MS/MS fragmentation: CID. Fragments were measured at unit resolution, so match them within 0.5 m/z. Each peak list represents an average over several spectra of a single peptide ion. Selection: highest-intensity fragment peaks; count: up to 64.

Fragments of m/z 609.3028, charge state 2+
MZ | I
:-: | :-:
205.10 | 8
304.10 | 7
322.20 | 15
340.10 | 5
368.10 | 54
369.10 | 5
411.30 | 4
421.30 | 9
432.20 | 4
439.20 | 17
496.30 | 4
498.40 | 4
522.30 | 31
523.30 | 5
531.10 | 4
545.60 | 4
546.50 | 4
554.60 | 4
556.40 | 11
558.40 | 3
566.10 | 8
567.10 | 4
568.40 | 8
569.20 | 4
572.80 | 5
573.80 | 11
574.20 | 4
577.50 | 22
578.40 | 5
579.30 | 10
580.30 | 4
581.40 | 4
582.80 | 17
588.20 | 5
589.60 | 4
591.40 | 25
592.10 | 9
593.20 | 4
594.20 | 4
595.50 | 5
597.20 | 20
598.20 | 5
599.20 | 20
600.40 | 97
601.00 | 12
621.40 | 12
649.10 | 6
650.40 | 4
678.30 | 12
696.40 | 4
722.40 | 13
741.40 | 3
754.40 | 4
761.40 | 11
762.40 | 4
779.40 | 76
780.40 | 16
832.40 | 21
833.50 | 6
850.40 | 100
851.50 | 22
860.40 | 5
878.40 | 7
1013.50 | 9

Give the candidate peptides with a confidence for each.
M(ox)GYAGTVTVFR (0.99)

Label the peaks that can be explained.
- 205.10: b(2)
- 304.10: y(2)-H2O
- 322.20: y(2)
- 340.10: a(3)
- 368.10: b(3)
- 369.10: b(3) 13C
- 421.30: y(3)
- 439.20: b(4)
- 496.30: b(5)
- 522.30: y(4)
- 523.30: y(4) 13C
- 579.30: b(6)-H2O
- 580.30: b(6)-H2O 13C
- 597.20: b(6)
- 598.20: b(6) 13C
- 600.40: precursor-H2O++
- 621.40: y(5)
- 678.30: b(7)-H2O
- 696.40: b(7)
- 722.40: y(6)
- 761.40: y(7)-H2O
- 779.40: y(7)
- 780.40: y(7) 13C
- 832.40: y(8)-H2O
- 850.40: y(8)
- 851.50: y(8) 13C
- 878.40: b(9)-H2O
- 1013.50: y(9)

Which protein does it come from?
Eukaryotic translation initiation factor 3 subunit I (sum1, P79083), residues 116 to 126.

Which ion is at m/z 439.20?
Ion b(4) is the peak at m/z 439.20: the first 4 residues (MGYA), charge 1+.

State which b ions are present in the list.
b2, b3, b4, b5, b6 and b7.

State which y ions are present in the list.
y2, y3, y4, y5, y6, y7, y8 and y9.